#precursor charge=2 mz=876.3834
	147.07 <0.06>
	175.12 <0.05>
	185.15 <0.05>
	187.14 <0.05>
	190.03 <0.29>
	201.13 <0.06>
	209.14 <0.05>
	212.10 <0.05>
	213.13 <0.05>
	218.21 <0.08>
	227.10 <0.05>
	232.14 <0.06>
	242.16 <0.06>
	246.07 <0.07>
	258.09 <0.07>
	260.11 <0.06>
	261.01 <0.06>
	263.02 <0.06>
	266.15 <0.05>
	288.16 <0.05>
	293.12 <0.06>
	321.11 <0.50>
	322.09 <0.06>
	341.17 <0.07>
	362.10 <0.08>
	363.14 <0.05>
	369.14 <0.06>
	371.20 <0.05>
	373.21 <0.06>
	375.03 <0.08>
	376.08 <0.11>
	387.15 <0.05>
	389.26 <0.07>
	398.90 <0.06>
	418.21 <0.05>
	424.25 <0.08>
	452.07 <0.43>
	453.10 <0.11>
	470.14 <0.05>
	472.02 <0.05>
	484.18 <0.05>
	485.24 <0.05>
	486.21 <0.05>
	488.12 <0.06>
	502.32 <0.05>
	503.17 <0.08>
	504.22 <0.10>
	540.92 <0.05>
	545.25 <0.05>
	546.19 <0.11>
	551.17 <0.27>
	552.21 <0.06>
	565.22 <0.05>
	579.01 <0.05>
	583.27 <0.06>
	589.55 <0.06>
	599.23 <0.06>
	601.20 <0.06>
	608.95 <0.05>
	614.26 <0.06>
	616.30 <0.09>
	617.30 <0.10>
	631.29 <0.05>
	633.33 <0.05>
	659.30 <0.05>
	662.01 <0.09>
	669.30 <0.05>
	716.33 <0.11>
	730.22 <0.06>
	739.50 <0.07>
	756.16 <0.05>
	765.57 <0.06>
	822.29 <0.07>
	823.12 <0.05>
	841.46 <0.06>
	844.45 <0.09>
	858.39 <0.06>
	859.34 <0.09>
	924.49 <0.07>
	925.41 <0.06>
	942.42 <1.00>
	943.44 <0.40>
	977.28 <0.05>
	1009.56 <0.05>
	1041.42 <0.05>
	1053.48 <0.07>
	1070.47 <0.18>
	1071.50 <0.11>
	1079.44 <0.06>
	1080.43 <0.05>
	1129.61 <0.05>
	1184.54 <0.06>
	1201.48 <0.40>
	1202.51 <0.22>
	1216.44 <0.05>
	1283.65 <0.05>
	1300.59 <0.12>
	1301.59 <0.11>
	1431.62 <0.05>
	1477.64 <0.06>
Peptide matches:
  [Acetyl]-M[Oxidation]MMVMQPEGLGAGEGR	good
  [Acetyl]-MM[Oxidation]MVMQPEGLGAGEGR	speculative
Mods: acetylation on the N-terminus and oxidation on M1
Formula: C70H118N20O24S4
Precursor error: +0.7 ppm
Intensity explained: 53%
Bond coverage: 12 of 15
Protein match: Alpha-actinin-3 (ACTN3, Q08043)
Protein positions: 1-16
Taxon: Homo sapiens
Precursor neutral mass: 1750.752 Da
Assigned peaks (first sequence):
175.12,y1
232.14,y2
418.21,y4
546.19,y6
659.30,y7
716.33,y8
942.42,y10
1070.47,y11
1201.48,y12
601.20,y12(2+)
1300.59,y13
1431.62,y14
190.03,b1
321.11,b2
452.07,b3
551.17,b4
924.49,y10-H2O
1053.48,y11-NH3
1184.54,y12-NH3
1283.65,y13-NH3
293.12,a2
453.10,b3 13C
552.21,b4 13C
943.44,y10 13C
1071.50,y11 13C
1202.51,y12 13C
1301.59,y13 13C

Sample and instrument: Sample: Homo sapiens. Sample conditions: material: skeletal muscle biopsy; clinical group: healthy (no neuromuscular disorder); extract: whole tissue protein lysate, tryptic digest. Peptides were produced with trypsin as the protease. Peptides were fragmented with HCD and the spectra were recorded on Orbitrap Fusion Lumos. Expect fragment mass errors of up to 0.5 m/z.